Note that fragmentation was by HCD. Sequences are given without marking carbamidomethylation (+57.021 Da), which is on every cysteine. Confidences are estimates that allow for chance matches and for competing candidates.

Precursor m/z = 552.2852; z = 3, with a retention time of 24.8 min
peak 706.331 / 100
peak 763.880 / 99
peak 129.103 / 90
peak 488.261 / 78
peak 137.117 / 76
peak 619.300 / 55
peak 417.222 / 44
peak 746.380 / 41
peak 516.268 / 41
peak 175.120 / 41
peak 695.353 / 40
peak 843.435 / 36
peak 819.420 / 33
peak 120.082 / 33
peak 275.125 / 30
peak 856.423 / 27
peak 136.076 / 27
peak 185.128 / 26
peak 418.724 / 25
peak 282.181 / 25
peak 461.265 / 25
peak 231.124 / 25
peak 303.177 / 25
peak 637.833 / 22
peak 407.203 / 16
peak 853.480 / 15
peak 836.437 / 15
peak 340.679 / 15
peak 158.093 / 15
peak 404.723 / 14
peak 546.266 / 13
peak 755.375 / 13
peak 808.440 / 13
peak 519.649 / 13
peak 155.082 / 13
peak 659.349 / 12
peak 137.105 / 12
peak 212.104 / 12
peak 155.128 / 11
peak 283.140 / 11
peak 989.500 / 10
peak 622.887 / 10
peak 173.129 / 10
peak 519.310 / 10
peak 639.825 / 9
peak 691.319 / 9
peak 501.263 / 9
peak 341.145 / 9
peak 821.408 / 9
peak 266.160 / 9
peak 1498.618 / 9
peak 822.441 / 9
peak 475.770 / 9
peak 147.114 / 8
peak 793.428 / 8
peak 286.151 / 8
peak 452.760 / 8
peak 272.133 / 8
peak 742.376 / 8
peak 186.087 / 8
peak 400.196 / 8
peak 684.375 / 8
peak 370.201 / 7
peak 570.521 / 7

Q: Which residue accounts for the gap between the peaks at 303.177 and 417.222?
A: Taking the difference yields 114.045, in agreement with asparagine (N), residue mass 114.043.

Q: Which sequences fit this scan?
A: KHDREGLLSMANAGR - 0.99

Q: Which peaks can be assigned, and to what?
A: 175.12: y1 +R, 303.18: y3 +AG, 417.22: y4 +N, 488.26: y5 +A, 619.30: y6 +M, 706.33: y7 +S, 819.42: y8 +L, 637.83: y12^2, 695.35: y13^2 +D, 763.88: y14^2 +H, 266.16: b2 +KH, 836.44: b7, 418.72: b7^2, 158.09: y1-NH3, 286.15: y3-NH3, 400.20: y4-NH3, 755.38: y14-NH3^2, 808.44: a7, 186.09: internal AN

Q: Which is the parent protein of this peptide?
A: Peptidyl-prolyl cis-trans isomerase D (PPID, Q08752), residues 111 to 125.